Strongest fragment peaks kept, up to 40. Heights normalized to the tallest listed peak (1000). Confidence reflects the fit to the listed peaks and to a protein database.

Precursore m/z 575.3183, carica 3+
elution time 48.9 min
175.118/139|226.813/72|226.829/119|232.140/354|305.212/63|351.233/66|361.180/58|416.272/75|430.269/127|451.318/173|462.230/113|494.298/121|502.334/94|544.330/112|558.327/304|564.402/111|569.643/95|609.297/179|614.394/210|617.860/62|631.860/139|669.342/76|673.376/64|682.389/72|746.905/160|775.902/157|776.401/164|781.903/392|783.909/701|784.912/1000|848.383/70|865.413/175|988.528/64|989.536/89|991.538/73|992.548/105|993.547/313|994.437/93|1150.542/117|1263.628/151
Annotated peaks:
* 175.118 = y1
* 232.140 = y2
* 305.212 = cleaved tag
* 361.180 = y3
* 430.269 = b5(2+)
* 462.230 = y4
* 494.298 = b6(2+)
* 558.327 = b7(2+)
* 569.643 = precursor-NH3(3+)
* 609.297 = y5
* 614.394 = b3-NH3
* 631.860 = b8(2+)
* 673.376 = b9-H2O(2+)
* 682.389 = b9(2+)
* 746.905 = b10(2+)
* 848.383 = y7-NH3
* 865.413 = y7
* 1150.542 = y10
* 1263.628 = y11
Proposed sequence: (+304.21)-RLGVEQQFTEGR
Confidence: confident
Other candidates: none close
PTMs: a TMTpro tag on the N-terminus; Chemical formula: C68[13C]7H123N21[15N]2O23; Theoretical neutral mass: 1722.9338 Da; Error: -0.4 ppm; Explained intensity: 40%; Bonds covered: 9 of 11; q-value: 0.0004; Measured neutral mass: 1722.933 Da

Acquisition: The protein sample was treated with trypsin for digestion. Measured on Orbitrap Fusion Lumos.